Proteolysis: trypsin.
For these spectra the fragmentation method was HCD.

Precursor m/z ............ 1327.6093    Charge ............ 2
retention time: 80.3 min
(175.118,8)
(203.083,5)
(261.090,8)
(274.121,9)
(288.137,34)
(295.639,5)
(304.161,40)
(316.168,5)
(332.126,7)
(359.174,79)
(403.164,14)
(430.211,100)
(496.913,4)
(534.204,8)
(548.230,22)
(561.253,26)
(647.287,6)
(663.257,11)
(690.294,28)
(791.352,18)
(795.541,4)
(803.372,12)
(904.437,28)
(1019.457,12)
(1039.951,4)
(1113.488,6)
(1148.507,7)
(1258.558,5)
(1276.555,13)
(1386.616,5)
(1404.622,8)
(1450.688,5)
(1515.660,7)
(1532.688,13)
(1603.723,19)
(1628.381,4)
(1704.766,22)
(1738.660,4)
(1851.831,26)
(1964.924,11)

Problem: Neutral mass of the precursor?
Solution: The neutral mass is 2653.204 Da, from (m/z − 1.00728) × 2.

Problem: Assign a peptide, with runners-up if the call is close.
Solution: [+43.0058]-LMAAMEIFTAQQQEDIKDEDER
Confidence: very high, 99%
Other contenders: none

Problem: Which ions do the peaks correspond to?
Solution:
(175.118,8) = y1
(203.083,5) = internal-MA
(261.090,8) = internal-ME
(274.121,9) = internal-MAA
(288.137,34) = b2
(295.639,5) = none
(304.161,40) = y2
(316.168,5) = none
(332.126,7) = internal-AME
(359.174,79) = b3
(403.164,14) = internal-AAME
(430.211,100) = b4
(496.913,4) = none
(534.204,8) = none
(548.230,22) = y4
(561.253,26) = b5
(647.287,6) = none
(663.257,11) = y5
(690.294,28) = b6
(791.352,18) = y6
(795.541,4) = none
(803.372,12) = b7
(904.437,28) = y7
(1019.457,12) = y8
(1039.951,4) = none
(1113.488,6) = none
(1148.507,7) = y9
(1258.558,5) = y10-H2O
(1276.555,13) = y10
(1386.616,5) = y11-H2O
(1404.622,8) = y11
(1450.688,5) = none
(1515.660,7) = y12-NH3
(1532.688,13) = y12
(1603.723,19) = y13
(1628.381,4) = none
(1704.766,22) = y14
(1738.660,4) = none
(1851.831,26) = y15
(1964.924,11) = y16

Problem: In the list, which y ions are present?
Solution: y1, y2, y4, y5, y6, y7, y8, y9, y10, y11, y12, y13, y14, y15 and y16.

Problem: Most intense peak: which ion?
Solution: m/z 430.211, ion b4, the first 4 residues (LMAA), charge 1+.